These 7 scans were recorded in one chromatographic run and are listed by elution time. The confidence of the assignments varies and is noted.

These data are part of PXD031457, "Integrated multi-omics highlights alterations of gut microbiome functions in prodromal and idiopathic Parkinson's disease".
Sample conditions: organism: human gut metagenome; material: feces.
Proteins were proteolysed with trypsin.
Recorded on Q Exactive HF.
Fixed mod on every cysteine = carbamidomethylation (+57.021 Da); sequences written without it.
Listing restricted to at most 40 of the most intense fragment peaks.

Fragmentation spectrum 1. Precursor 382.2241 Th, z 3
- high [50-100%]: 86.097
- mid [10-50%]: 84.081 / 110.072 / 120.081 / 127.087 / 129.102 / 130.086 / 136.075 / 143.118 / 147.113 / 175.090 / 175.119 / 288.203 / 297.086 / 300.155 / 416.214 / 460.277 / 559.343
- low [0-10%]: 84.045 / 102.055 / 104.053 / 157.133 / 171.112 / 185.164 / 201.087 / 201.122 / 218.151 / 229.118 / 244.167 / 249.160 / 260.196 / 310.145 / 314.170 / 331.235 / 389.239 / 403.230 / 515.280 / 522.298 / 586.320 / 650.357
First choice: KATDVAVEAIK
Probability: 0.99
Not ruled out: nothing close
Molecular formula: C50H89N13O17 | Calculated monoisotopic mass: 1143.6499 Da | Error: +0.5 ppm
Peak identities: 147.113 -> y1 +K; 260.196 -> y2 +I; 331.235 -> y3 +A; 460.277 -> y4 +E; 559.343 -> y5 +V; 416.214 -> b4; 515.280 -> b5 +V; 586.320 -> b6 +A; 129.102 -> y1-H2O; 130.086 -> y1-NH3; 300.155 -> int. AVE; 314.170 -> int. EAI; 84.045 -> imm E-H2O; 84.081 -> imm K-NH3; 86.097 -> imm L/I; 102.055 -> imm E

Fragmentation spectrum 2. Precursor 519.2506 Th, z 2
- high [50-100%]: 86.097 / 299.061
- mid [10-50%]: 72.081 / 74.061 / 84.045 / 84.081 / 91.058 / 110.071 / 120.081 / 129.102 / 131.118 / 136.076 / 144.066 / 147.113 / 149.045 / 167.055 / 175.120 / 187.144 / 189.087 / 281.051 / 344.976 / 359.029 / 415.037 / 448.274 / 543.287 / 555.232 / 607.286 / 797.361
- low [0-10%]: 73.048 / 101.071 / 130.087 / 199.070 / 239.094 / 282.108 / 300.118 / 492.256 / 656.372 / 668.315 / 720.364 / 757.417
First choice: DTTIDM[+15.9949]LGR
Probability: 0.99
Not ruled out: nothing close
Molecular formula: C41H72N12O17S | Calculated monoisotopic mass: 1036.4859 Da | Error: +0.7 ppm
Peak identities: 175.120 -> y1 +R; 492.256 -> y4 +M[+15.9949]LG; 607.286 -> y5 +D; 720.364 -> y6 +I; 543.287 -> y5-CH4SO; 656.372 -> y6-CH4SO; 757.417 -> y7-CH4SO; 199.070 -> b2-H2O; 300.118 -> b3-H2O; 189.087 -> a2; 74.061 -> imm T; 86.097 -> imm L/I

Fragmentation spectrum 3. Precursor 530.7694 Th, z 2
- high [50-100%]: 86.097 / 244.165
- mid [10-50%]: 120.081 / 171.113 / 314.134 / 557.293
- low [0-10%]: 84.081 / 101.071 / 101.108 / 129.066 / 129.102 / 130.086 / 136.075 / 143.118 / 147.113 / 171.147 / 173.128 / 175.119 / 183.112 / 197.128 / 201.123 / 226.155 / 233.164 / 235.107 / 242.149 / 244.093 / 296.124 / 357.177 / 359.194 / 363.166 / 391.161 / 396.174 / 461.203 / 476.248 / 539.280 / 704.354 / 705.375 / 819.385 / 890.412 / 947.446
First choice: IGADFPTDPK
Probability: 0.99
Not ruled out: nothing close
Molecular formula: C48H73N11O16 | Calculated monoisotopic mass: 1059.5237 Da | Error: +0.5 ppm
Peak identities: 147.113 -> y1 +K; 244.165 -> y2 +P; 359.194 -> y3 +D; 557.293 -> y5 +PT; 704.354 -> y6 +F; 819.385 -> y7 +D; 947.446 -> y9 +GA; 171.113 -> b2 +IG; 242.149 -> b3 +A; 357.177 -> b4 +D; 129.102 -> y1-H2O; 130.086 -> y1-NH3; 226.155 -> y2-H2O; 539.280 -> y5-H2O; 143.118 -> a2; 101.071 -> int. GA-CO; 129.066 -> int. GA; 244.093 -> int. GAD; 296.124 -> int. PTD-H2O; 314.134 -> int. PTD; 391.161 -> int. GADF; 461.203 -> int. DFPT; 84.081 -> imm K-NH3; 86.097 -> imm L/I; 101.108 -> imm K; 120.081 -> imm F

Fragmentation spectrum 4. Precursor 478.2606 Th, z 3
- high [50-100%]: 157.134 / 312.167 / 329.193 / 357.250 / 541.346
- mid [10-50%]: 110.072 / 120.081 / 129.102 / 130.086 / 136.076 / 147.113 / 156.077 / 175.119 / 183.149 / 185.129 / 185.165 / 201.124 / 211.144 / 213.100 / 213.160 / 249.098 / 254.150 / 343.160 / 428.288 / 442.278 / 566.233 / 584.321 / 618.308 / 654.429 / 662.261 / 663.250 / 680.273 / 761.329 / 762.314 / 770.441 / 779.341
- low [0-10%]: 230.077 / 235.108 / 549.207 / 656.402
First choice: QHNDANVLVLPGR
Probability: 0.75
Not ruled out: QHNDANVIVLPGR [0.25]
These differ only by I and L, which have the same mass.
Peak identities for the leading candidate: 175.119 -> y1 +R; 329.193 -> y3 +PG; 442.278 -> y4 +L; 541.346 -> y5 +V; 654.429 -> y6 +L; 566.233 -> b5; 680.273 -> b6 +N; 779.341 -> b7 +V; 312.167 -> y3-NH3; 249.098 -> b2-NH3; 549.207 -> b5-NH3; 662.261 -> b6-H2O; 663.250 -> b6-NH3; 761.329 -> b7-H2O; 762.314 -> b7-NH3; 183.149 -> int. LP-CO; 185.165 -> int. VL-CO; 211.144 -> int. LP; 213.160 -> int. VL; 230.077 -> int. ND; 110.072 -> imm H

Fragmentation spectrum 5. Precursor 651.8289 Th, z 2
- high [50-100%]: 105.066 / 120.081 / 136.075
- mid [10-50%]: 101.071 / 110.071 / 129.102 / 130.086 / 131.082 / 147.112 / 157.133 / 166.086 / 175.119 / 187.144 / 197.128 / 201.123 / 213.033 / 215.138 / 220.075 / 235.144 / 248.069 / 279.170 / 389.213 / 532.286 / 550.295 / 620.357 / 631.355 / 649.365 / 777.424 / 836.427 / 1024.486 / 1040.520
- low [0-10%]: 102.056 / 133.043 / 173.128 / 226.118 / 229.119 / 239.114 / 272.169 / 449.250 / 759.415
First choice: VYGFTDFQVAR
Probability: 0.90
Not ruled out: nothing close
Molecular formula: C61H87N15O17 | Calculated monoisotopic mass: 1301.6404 Da | Error: +2.2 ppm
Peak identities: 175.119 -> y1 +R; 620.357 -> y5; 836.427 -> y7 +TD; 1040.520 -> y9 +GF; 235.144 -> a2; 101.071 -> imm Q; 120.081 -> imm F; 136.075 -> imm Y

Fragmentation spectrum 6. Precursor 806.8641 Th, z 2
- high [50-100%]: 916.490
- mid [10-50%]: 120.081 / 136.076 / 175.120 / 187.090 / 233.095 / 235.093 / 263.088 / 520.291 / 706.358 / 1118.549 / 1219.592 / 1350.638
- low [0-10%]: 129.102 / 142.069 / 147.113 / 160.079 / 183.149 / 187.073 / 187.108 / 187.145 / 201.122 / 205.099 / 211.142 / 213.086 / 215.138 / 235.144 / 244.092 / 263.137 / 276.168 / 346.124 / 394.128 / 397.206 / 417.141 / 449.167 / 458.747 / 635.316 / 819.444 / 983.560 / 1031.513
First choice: MMMTSDPIADMLTR
Probability: 0.99
Not ruled out: nothing close
Molecular formula: C65H113N17O22S4 | Calculated monoisotopic mass: 1611.7129 Da | Error: +0.5 ppm
Peak identities: 175.120 -> y1 +R; 276.168 -> y2 +T; 520.291 -> y4 +ML; 635.316 -> y5 +D; 706.358 -> y6 +A; 819.444 -> y7 +I; 916.490 -> y8 +P; 458.747 -> y8++; 1031.513 -> y9 +D; 1118.549 -> y10 +S; 1219.592 -> y11 +T; 1350.638 -> y12 +M; 263.088 -> b2 +MM; 394.128 -> b3 +M; 235.093 -> a2; 183.149 -> int. PI-CO; 187.073 -> int. AD; 187.145 -> int. LT-CO; 205.099 -> int. MT-CO; 211.142 -> int. PI; 213.086 -> int. DP; 215.138 -> int. LT; 233.095 -> int. MT; 397.206 -> int. DPIA

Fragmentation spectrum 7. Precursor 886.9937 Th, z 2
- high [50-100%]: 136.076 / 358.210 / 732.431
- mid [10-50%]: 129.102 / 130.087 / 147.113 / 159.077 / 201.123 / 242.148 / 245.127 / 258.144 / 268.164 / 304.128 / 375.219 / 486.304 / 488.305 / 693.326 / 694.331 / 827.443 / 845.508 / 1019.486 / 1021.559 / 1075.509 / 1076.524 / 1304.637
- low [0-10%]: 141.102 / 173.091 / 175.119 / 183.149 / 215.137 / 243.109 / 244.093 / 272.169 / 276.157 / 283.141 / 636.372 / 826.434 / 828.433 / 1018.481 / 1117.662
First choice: ATIQNEGTLLPFLVEK
Probability: 0.90
Not ruled out: nothing close
Molecular formula: C81H133N19O25 | Calculated monoisotopic mass: 1771.9720 Da | Error: +0.5 ppm
Peak identities: 147.113 -> y1 +K; 276.157 -> y2 +E; 375.219 -> y3 +V; 488.305 -> y4 +L; 732.431 -> y6 +PF; 845.508 -> y7 +L; 173.091 -> b2 +AT; 129.102 -> y1-H2O; 130.087 -> y1-NH3; 258.144 -> y2-H2O; 268.164 -> b3-H2O; 358.210 -> int. LPF